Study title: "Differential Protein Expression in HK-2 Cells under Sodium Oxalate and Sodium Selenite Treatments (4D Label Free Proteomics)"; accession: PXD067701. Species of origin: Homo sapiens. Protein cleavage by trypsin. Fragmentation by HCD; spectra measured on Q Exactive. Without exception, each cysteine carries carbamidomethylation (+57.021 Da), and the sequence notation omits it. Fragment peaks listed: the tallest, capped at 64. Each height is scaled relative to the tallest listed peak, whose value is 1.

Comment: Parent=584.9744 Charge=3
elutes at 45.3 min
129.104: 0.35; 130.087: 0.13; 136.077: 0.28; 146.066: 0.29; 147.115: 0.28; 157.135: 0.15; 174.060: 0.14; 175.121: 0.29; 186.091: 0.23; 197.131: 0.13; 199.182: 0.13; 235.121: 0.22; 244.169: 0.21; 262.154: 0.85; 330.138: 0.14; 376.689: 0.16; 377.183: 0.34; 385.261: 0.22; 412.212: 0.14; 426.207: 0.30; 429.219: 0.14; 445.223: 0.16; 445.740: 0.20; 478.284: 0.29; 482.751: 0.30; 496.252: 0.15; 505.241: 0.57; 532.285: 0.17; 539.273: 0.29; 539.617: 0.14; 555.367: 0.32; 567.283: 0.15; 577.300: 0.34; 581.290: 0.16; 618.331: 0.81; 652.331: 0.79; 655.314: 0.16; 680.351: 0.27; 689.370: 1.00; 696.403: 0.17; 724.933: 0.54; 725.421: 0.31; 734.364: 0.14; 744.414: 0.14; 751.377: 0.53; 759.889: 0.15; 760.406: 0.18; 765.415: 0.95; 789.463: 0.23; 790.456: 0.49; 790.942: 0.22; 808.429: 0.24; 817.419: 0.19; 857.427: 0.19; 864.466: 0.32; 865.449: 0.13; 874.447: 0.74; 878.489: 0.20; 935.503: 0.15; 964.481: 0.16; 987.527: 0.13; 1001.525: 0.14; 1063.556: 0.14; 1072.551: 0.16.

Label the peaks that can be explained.
immonium Y 136.08
y1 175.12
b2 235.12
b7(2+) 376.69
b8(2+) 445.22
y4 478.28
y11-H2O(2+) 577.30
y6 680.35
b7-H2O 734.36
y7 751.38
y14(2+) 759.89
y15(2+) 808.43
y8 864.47
y9 1001.53
y10 1072.55

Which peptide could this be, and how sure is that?
HPPSYVAHLASDFGVR
Probability correct: 99%